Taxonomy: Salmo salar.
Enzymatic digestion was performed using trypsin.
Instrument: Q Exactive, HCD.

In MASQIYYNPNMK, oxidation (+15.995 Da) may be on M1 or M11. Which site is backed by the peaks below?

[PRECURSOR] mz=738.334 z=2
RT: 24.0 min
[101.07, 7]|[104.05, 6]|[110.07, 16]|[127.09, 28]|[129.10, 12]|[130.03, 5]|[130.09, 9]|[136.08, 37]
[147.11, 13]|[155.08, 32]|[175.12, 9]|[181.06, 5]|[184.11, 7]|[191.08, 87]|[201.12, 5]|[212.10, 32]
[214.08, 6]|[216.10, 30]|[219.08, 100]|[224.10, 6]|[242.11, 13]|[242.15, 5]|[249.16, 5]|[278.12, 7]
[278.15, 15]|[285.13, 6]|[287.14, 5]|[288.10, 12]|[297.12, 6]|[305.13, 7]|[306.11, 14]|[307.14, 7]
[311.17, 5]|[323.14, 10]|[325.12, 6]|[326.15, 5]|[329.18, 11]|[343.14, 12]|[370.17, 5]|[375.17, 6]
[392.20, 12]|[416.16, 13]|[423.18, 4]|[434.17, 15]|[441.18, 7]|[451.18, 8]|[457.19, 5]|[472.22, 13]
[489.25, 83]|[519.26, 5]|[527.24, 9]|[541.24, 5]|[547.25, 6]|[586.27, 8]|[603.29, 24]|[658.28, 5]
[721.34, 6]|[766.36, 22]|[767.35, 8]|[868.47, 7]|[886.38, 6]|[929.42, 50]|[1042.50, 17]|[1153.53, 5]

The observation of b2 at 219.08, y4 at 489.25 and y7 at 929.42 is consistent with M1 and inconsistent with M11. The site is M1, and the peptide is written M[Oxidation]ASQIYYNPNMK.

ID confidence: firm, 99%
Marked peaks:
- immonium Q, 101.07
- immonium M, 104.05
- y1-H2O, 129.10
- y1-NH3, 130.09
- immonium Y, 136.08
- y1, 147.11
- b2-CH4SO, 155.08
- int(NP-CO), 184.11
- a2, 191.08
- int(NP), 212.10
- int(SQ), 216.10
- b2, 219.08
- b3-CH4SO, 242.11
- int(QI), 242.15
- a3, 278.12
- y2, 278.15
- b3-H2O, 288.10
- b3, 306.11
- int(SQI-H2O), 311.17
- int(NPN), 326.15
- int(SQI), 329.18
- int(PNM), 343.14
- b4-CH4SO, 370.17
- y3-NH3, 375.17
- y3, 392.20
- b4-H2O, 416.16
- b4, 434.17
- int(YYN), 441.18
- y4-NH3, 472.22
- y4, 489.25
- a5, 519.26
- b5, 547.25
- y5-NH3, 586.27
- y5, 603.29
- y6, 766.36
- y7, 929.42
- y8, 1042.50
- y9-NH3, 1153.53